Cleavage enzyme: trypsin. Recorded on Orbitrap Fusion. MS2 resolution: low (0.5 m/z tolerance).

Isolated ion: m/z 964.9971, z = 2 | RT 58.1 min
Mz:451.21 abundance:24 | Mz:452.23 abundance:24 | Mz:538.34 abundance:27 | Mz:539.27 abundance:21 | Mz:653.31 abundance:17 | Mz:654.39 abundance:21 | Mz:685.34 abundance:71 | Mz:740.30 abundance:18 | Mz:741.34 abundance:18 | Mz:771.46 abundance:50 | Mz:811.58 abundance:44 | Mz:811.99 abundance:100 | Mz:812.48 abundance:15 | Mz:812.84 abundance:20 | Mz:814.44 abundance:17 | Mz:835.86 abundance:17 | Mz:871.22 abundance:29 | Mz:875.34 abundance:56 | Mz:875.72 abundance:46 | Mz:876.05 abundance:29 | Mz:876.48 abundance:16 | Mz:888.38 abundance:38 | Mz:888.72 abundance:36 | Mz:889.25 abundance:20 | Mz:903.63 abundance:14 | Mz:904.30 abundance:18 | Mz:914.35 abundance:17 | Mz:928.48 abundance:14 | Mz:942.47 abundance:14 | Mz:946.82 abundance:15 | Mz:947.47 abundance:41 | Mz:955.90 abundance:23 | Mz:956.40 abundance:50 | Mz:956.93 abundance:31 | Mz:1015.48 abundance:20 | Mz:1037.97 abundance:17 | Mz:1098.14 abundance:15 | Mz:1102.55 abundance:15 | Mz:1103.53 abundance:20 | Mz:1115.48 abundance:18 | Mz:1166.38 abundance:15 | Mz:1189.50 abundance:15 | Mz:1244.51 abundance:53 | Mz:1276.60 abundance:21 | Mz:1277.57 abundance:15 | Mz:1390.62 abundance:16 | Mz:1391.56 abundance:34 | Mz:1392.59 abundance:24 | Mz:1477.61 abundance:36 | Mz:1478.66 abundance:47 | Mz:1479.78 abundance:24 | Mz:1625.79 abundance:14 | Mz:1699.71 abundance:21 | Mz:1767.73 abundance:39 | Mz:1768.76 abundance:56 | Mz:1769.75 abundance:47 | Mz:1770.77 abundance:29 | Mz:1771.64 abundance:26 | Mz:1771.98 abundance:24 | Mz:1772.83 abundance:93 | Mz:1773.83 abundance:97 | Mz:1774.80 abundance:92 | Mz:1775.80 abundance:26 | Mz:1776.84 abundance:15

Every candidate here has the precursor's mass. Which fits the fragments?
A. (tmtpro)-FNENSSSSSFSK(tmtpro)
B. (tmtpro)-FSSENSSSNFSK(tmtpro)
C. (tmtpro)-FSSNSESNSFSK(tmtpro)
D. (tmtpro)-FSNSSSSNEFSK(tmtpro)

Answer: D

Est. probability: 0.99
Peak identities: 451.21 [y1], 452.23 [b1], 538.34 [y2], 539.27 [b2], 653.31 [b3], 685.34 [y3], 740.30 [b4], 814.44 [y4], 914.35 [b6], 928.48 [y5], 956.40 [prec-H2O++], 956.93 [prec-NH3++], 1015.48 [y6], 1102.55 [y7], 1115.48 [b8], 1189.50 [y8], 1244.51 [b9], 1276.60 [y9], 1277.57 [y9 13C], 1390.62 [y10], 1391.56 [b10], 1392.59 [b10 13C], 1477.61 [y11], 1478.66 [b11], 1479.78 [b11 13C]